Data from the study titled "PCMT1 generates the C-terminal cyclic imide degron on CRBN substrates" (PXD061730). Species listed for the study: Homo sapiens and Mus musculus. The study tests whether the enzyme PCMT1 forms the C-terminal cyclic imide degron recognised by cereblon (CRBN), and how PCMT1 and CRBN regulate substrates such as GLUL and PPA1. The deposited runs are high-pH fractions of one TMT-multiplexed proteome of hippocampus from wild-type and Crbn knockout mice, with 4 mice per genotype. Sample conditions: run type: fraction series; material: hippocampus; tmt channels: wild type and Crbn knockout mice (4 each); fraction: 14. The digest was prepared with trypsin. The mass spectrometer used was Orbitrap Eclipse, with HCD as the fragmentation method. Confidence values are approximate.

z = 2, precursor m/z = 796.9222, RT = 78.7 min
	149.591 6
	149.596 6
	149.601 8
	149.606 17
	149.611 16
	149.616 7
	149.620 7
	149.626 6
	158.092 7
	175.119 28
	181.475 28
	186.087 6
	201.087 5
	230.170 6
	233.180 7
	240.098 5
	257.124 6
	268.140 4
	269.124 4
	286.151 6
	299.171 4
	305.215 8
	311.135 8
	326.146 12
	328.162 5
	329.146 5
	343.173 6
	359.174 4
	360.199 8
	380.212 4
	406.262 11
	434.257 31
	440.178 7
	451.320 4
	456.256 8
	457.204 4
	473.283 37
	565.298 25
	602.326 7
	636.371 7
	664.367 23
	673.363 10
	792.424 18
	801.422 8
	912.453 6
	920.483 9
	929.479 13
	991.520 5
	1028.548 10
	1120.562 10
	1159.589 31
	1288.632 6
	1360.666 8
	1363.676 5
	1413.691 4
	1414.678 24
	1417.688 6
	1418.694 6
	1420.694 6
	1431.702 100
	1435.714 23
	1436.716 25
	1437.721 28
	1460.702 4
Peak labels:
175.119	y1 +R
360.199	y3 +GQ
473.283	y4 +L
602.326	y5 +E
673.363	y6 +A
801.422	y7 +Q
929.479	y8 +Q
1028.548	y9 +V
1159.589	y10 +M
434.257	b1 +[+304.2071]-E
565.298	b2 +M
664.367	b3 +V
792.424	b4 +Q
920.483	b5 +Q
991.520	b6 +A
1120.562	b7 +E
158.092	y1-17
286.151	y2-17
343.173	y3-17
456.256	y4-17
912.453	y8-17
406.262	a1
636.371	a3
186.087	int GQ
201.087	int AE
257.124	int QQ
299.171	int LGQ
311.135	int QAE-18
328.162	int QQA
329.146	int QAE
359.174	int MVQ
457.204	int QQAE
305.215	tag ion
Potential peptides:
  [+304.2071]-EMVQQAELGQR, 99%
Precursor mass error: -0.9 ppm | Share of listed intensity explained: 49% | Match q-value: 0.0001 | Observed mass: 1591.830 Da | Residues whose order the peaks leave open: G9-Q10